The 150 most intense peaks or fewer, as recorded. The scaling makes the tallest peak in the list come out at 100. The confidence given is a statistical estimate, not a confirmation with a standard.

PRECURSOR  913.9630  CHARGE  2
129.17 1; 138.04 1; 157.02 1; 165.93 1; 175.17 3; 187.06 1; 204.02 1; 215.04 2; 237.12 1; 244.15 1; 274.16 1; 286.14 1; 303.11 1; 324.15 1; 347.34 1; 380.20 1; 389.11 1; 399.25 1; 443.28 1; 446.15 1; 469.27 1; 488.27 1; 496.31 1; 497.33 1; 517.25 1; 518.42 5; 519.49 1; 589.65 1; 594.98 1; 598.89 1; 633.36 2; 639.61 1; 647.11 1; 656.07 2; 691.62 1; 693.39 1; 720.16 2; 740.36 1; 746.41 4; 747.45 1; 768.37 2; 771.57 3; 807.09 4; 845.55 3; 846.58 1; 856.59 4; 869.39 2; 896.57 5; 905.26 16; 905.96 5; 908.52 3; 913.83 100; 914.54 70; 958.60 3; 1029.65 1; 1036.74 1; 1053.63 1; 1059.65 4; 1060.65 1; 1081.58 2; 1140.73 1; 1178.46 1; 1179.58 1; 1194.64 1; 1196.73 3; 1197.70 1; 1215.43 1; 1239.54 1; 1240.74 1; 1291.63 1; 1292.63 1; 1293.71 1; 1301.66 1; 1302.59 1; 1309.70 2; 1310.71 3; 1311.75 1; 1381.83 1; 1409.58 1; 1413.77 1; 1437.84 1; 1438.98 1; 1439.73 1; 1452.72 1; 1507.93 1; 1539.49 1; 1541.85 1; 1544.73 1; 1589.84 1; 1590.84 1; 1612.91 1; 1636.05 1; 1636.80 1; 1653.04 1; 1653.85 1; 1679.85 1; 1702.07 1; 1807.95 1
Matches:
* DVACGANHTLVLDSQKR	99%
Modifications: none
Precursor mass error: +0.5 ppm
Species: Mus musculus
Measured neutral mass: 1825.911 Da
Residues whose order the peaks leave open: S14-Q15
Matched peaks:
| m/z | ion |
|---|---|
| 175.17 | y1 |
| 187.06 | a2 |
| 215.04 | b2 |
| 286.14 | b3 |
| 303.11 | y2 |
| 389.11 | b4 |
| 446.15 | b5 |
| 517.25 | b6 |
| 518.42 | y4 |
| 519.49 | y4 M+1 |
| 598.89 | y10^2 |
| 633.36 | y5 |
| 656.07 | y11^2 |
| 691.62 | y12^2 |
| 720.16 | y13^2 |
| 740.36 | a8 |
| 746.41 | y6 |
| 747.45 | y6 M+1 |
| 768.37 | b8 |
| 771.57 | y14^2 |
| 807.09 | y15^2 |
| 845.55 | y7 |
| 846.58 | y7 M+1 |
| 856.59 | y16^2 |
| 869.39 | b9 |
| 905.26 | precursor-18^2 |
| 958.60 | y8 |
| 1053.63 | a11 |
| 1059.65 | y9 |
| 1060.65 | y9 M+1 |
| 1081.58 | b11 |
| 1194.64 | b12 |
| 1196.73 | y10 |
| 1197.70 | y10 M+1 |
| 1291.63 | b13-18 |
| 1293.71 | y11-17 |
| 1309.70 | b13 |
| 1310.71 | y11 |
| 1311.75 | y11 M+1 |

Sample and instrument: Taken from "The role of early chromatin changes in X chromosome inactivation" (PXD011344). Sample source (organism): Mus musculus. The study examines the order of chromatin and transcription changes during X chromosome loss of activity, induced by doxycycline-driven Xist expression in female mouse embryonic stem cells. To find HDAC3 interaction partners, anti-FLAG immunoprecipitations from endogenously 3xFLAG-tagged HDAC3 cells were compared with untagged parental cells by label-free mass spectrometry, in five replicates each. Experimental condition: strain: TX1072 female embryonic stem cell line or derived clone; material: embryonic stem cell nuclear extract; extract: anti-FLAG immunoprecipitation, on-bead digest. Digested with trypsin. Instrument: Orbitrap Fusion (fragmentation by HCD). Fragment masses are of low resolution, good to about 0.5 m/z.